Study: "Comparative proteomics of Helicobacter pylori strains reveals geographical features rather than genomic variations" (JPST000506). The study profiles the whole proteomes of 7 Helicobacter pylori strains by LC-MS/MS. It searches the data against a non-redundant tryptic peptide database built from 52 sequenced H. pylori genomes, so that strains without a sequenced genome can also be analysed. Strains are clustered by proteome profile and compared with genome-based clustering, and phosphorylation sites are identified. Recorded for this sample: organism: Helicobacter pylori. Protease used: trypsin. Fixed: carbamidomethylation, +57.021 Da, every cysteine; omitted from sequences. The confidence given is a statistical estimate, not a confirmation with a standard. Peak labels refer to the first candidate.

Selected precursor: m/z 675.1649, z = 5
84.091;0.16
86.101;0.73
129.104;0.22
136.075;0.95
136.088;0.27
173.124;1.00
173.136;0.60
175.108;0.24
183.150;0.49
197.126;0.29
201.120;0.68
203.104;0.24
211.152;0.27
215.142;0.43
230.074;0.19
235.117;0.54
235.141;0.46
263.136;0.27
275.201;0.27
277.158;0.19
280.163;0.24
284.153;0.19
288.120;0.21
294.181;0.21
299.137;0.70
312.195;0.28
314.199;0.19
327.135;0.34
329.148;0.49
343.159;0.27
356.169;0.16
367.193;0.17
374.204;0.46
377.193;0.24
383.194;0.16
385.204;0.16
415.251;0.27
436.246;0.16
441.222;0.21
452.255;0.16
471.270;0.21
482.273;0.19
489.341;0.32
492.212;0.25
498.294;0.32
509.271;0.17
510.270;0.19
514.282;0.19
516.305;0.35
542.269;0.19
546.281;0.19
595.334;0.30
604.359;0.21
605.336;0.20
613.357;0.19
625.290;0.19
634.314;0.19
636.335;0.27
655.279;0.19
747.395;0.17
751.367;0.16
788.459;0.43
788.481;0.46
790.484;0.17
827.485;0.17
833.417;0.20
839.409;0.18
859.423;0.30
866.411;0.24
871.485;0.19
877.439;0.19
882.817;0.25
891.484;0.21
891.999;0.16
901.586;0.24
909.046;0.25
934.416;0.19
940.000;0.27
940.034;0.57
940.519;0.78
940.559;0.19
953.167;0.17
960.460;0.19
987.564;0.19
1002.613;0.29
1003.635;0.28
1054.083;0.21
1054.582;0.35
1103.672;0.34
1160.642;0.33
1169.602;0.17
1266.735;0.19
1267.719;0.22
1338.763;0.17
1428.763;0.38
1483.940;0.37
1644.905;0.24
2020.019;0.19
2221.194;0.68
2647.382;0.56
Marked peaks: 489.34 [y4]; 604.36 [y5 +D]; 788.48 [y7 +IA]; 901.59 [y8 +L]; 1002.61 [y9 +T]; 1103.67 [y10 +T]; 1266.74 [y11 +Y]; 1644.91 [y15]; 891.48 [y16(2+) +H]; 940.03 [y17(2+) +P]; 1054.08 [y19(2+) +DI]; 2221.19 [y20 +N]; 1160.64 [y21(2+) +V]; 882.82 [y23(3+) +YY]; 1428.76 [y25(2+) +PI]; 201.12 [b2 +SL]; 415.25 [b4 +IT]; 516.31 [b5 +T]; 613.36 [b6 +P]; 129.10 [y1-H2O]; 987.56 [y18-H2O(2+)]; 498.29 [b5-H2O]; 595.33 [b6-H2O]; 871.49 [b8-H2O]; 940.52 [b17-H2O(2+)]; 288.12 [int. ADT]; 329.15 [int. VND]; 343.16 [int. NDI]; 492.21 [int. YVND]; 136.08 [immonium Y]; 1054.58 [y19(2+) iso1]
Candidates:
1. SLITTPIYYVNDIPHIGHAYTTLIADTLKK (almost certain, 99%)
Chemical formula: C157H247N37O45 | Theoretical neutral mass: 3370.8177 Da | Precursor mass error: -8.8 ppm | Cleavages seen: 18 of 29 | Protein's organism: Helicobacter pylori | Measured neutral mass: 3370.788 Da | Order taken from the database: S1-L2, I3-T4, D12-I13, I16-A19, I24-A25, T27-K30